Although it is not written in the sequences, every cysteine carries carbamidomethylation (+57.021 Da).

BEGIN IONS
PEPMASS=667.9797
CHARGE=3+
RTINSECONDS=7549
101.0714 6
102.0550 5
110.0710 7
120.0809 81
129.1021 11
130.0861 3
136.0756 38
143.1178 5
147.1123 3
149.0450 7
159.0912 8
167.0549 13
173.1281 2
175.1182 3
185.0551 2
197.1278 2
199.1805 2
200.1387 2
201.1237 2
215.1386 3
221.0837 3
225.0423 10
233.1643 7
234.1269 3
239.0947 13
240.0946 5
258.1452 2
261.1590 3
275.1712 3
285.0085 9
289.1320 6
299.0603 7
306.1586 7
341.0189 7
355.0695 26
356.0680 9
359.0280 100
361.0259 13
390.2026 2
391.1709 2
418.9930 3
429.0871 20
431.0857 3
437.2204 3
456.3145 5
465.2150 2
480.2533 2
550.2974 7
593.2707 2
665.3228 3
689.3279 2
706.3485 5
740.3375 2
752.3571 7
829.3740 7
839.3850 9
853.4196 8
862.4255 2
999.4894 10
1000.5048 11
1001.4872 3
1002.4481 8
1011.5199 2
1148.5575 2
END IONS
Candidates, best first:
1. LPGFYQFFYSSDFQQK (strong, 90%)
Modified residues: none | Elemental formula: C98H128N20O26 | Mass error: -6.8 ppm | Explained intensity: 35% | Cleavages seen: 9 of 15 | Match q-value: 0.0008 | Residues the ladder does not order: L1-Q6, F13-Q14
Ions assigned: 147.1123 [y_1] | 275.1712 [y_2] | 550.2974 [y_4] | 665.3228 [y_5] | 752.3571 [y_6] | 839.3850 [y_7] | 1002.4481 [y_8] | 706.3485 [b_6] | 853.4196 [b_7] | 129.1021 [y_1-H2O] | 130.0861 [y_1-NH3] | 258.1452 [y_2-NH3] | 689.3279 [b_6-NH3] | 465.2150 [internal PGFY] | 593.2707 [internal PGFYQ] | 740.3375 [internal PGFYQF] | 101.0714 [Imm-Q] | 120.0809 [Imm-F] | 136.0756 [Imm-Y]

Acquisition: Sample origin: Mus musculus. Sample details: strain: E14 embryonic stem cells; material: nuclear extract; genotype: endogenous N-terminal FLAG-HA-tagged Kat6b; treatment: FLAG affinity purification, bait KAT6B; extract: anti-FLAG pull-down eluate, in-gel trypsin digest. The protease used was trypsin. Fragmentation by HCD; spectra measured on Orbitrap Fusion Lumos.